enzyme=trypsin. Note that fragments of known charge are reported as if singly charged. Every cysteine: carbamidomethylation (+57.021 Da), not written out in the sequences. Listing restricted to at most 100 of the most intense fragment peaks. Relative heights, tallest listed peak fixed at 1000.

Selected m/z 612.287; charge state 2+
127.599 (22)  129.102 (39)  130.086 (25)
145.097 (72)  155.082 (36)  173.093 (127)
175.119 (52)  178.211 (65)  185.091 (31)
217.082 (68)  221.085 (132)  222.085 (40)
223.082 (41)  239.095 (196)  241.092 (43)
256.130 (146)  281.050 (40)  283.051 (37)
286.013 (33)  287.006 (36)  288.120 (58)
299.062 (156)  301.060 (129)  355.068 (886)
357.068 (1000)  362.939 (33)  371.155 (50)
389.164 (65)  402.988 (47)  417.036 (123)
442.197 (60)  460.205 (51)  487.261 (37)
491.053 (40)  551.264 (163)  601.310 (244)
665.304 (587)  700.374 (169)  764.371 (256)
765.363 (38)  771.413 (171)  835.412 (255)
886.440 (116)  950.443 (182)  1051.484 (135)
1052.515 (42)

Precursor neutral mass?
With 1.00728 as the proton mass, (m/z − 1.00728) × 2 = 1222.559 Da.

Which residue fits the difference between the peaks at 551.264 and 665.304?
With a residue mass of 114.043, asparagine (N) matches the gap of 114.040.

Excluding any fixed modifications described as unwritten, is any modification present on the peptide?
Yes. To report: oxidation on M9.

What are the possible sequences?
#1 ATTDAVNGM[Oxidation]TAR (high, 99%)

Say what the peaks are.
y1	175.119
y5	551.264
y6	665.304
y7	764.371
y8	835.412
y9	950.443
y10	1051.484
b2	173.093
b4	389.164
b5	460.205
y5-CH4SO	487.261
y6-CH4SO	601.310
y7-CH4SO	700.374
y8-CH4SO	771.413
y9-CH4SO	886.440
b2-H2O	155.082
b3-H2O	256.130
b4-H2O	371.155
b5-H2O	442.197
a2	145.097
int TDA	288.120